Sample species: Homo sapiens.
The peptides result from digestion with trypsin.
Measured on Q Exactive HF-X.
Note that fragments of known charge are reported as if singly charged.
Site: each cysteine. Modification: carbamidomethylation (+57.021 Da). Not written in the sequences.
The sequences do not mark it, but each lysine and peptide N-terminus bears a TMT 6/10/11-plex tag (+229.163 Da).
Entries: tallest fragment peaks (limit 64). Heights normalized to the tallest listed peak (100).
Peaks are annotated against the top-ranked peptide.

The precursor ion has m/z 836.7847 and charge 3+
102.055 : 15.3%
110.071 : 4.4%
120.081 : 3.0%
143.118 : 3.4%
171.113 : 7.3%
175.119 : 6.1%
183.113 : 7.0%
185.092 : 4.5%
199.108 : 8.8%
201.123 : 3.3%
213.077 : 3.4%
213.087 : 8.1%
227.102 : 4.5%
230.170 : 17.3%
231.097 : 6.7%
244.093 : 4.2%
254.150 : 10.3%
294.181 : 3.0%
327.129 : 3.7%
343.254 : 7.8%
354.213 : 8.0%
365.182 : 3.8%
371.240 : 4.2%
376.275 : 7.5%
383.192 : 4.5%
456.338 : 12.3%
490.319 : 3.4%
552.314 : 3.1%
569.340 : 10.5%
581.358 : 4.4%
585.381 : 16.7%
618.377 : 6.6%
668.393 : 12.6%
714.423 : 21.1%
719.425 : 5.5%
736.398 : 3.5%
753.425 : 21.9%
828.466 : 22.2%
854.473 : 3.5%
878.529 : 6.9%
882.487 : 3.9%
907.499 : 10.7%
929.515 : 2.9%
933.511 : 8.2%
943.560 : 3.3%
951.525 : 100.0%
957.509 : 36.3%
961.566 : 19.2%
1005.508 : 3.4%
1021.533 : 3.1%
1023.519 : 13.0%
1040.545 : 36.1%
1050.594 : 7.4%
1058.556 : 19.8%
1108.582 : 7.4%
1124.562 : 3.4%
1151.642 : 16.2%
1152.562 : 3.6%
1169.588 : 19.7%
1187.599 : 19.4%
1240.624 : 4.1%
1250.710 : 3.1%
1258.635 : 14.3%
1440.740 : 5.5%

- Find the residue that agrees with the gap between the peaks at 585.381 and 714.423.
  Between the peaks lies a gap of 129.042, matching glutamate (E), for which the residue mass is 129.043.

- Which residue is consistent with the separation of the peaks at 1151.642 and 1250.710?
  Between the peaks lies a gap of 99.068, matching valine (V), for which the residue mass is 99.068.

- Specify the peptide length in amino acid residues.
  21 residues in total.

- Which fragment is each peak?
  imm E (102.06), internal AV-CO (143.12), internal AV (171.11), y1 (175.12), internal VT-H2O (183.11), internal PS (185.09), internal PT (199.11), internal VT (201.12), internal ET-H2O (213.09), cleaved tag (230.17), internal ET (231.10), internal EN (244.09), b1 (343.25), y3-NH3 (354.21), y3 (371.24), internal PTPS (383.19), b2 (456.34), y5-NH3 (552.31), y5 (569.34), b3 (585.38), b4 (714.42), y7-NH3 (736.40), y7 (753.43), b5 (828.47), y8 (854.47), a6 (929.52), y9-H2O (933.51), y9 (951.53), b6 (957.51), b7-H2O (1040.55), y10 (1050.59), b7 (1058.56), y11 (1151.64), b8-H2O (1169.59), b8 (1187.60), b9-H2O (1240.62), y12 (1250.71), b9 (1258.64), b11-H2O (1440.74)

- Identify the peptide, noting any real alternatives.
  {"LLEENETEAVTVPTPSPTPVR": "high"}

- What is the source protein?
  BAR/IMD domain-containing adapter protein 2-like 1 (BAIAP2L1, Q9UHR4), residues 399 to 419.

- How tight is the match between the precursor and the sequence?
  The expected m/z is 836.7847, making the error 0.0 ppm.

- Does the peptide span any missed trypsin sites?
  Missed cleavages: none.